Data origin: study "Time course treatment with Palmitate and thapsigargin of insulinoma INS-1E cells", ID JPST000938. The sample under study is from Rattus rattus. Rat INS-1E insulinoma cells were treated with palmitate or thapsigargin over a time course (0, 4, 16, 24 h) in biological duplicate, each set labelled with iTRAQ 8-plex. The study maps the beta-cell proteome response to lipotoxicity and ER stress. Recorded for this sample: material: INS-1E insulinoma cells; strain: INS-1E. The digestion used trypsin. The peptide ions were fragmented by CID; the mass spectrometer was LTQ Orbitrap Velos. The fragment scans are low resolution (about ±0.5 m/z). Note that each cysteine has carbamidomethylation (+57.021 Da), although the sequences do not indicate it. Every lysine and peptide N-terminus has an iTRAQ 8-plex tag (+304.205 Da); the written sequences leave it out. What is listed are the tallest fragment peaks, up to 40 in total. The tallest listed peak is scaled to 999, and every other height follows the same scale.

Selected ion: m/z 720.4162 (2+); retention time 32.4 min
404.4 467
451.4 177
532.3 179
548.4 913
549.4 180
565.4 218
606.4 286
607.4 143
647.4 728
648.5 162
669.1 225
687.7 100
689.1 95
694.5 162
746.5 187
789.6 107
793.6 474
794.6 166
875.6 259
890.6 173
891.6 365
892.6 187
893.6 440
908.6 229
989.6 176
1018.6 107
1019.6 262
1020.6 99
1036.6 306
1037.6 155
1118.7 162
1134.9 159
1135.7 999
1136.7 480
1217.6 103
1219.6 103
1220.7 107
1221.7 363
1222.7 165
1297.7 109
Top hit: VQDVENK
Estimated confidence: 0.99
Close rivals: none close
Mods: only the fixed ones
Calculated mass: 1438.8241 Da
Mass error: -4.4 ppm
Backbone bonds with an ion: 6 of 6
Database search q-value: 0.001
Observed mass: 1438.818 Da
Fragment assignments: 404.4 (b1+); 451.4 (y1+); 532.3 (b2+); 548.4 (y2-NH3+); 549.4 (y2-NH3+ 13C); 565.4 (y2+); 647.4 (b3+); 648.5 (b3+ 13C); 694.5 (y3+); 746.5 (b4+); 793.6 (y4+); 794.6 (y4+ 13C); 875.6 (b5+); 890.6 (y5-H2O+); 891.6 (y5-NH3+); 892.6 (y5-NH3+ 13C); 908.6 (y5+); 989.6 (b6+); 1018.6 (y6-H2O+); 1019.6 (y6-NH3+); 1020.6 (y6-NH3+ 13C); 1036.6 (y6+); 1037.6 (y6+ 13C)